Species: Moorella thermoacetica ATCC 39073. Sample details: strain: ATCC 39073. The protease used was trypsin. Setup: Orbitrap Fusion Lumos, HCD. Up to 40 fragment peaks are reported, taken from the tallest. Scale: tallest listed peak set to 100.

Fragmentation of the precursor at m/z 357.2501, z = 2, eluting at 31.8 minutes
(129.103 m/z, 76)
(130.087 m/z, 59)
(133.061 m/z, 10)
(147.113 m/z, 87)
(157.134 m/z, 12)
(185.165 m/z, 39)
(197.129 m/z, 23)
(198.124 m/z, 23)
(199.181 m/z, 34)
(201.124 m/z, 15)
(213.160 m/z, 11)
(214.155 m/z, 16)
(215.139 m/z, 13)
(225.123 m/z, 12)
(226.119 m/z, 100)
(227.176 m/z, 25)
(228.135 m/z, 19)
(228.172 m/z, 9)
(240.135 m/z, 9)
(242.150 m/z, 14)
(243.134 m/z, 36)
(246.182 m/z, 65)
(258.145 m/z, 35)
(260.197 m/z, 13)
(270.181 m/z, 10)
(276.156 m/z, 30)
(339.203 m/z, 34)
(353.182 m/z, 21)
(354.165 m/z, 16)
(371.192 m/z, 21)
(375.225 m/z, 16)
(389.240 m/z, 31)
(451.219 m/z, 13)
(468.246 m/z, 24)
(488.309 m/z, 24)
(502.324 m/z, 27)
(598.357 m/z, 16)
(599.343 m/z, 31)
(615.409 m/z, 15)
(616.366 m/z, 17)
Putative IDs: {"LAGLLVK": 0.40, "LLGGLLK": 0.15}
Different peptides fit this precursor.
Matched peaks, taking the likeliest candidate: 129.10 = y1-H2O; 130.09 = y1-NH3; 147.11 = y1; 157.13 = a2; 214.16 = a3; 228.17 = y2-H2O; 242.15 = b3; 246.18 = y2